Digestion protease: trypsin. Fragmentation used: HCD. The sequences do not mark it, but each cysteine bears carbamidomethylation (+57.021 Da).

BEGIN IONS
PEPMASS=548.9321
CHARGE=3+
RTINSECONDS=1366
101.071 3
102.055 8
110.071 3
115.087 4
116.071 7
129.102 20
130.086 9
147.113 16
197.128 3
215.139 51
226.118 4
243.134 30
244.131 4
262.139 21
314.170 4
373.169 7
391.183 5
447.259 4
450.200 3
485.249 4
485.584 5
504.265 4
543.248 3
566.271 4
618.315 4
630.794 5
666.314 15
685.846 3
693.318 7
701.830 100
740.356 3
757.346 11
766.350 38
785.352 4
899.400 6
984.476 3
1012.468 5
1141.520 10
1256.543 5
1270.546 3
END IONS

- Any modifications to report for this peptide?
  None to report.

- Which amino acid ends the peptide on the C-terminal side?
  Lysine, K.

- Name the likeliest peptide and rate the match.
  LEAAERDNQNLEDK
Estimated confidence: 99%

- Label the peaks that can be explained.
  701.830: y12++; 215.139: a2+; 766.350: y13++; 243.134: b2+; 262.139: y2+; 129.102: y1-H2O+; 147.113: y1+; 666.314: y11++; 757.346: y13-H2O++; 1141.520: b10+; 130.086: y1-NH3+; 102.055: Imm-E; 693.318: y12-NH3++; 373.169: y3-H2O+; 391.183: y3+; 630.794: y10++; 244.131: y2-H2O+; 504.265: y4+; 566.271: y9++; 314.170: b3+; 101.071: Imm-Q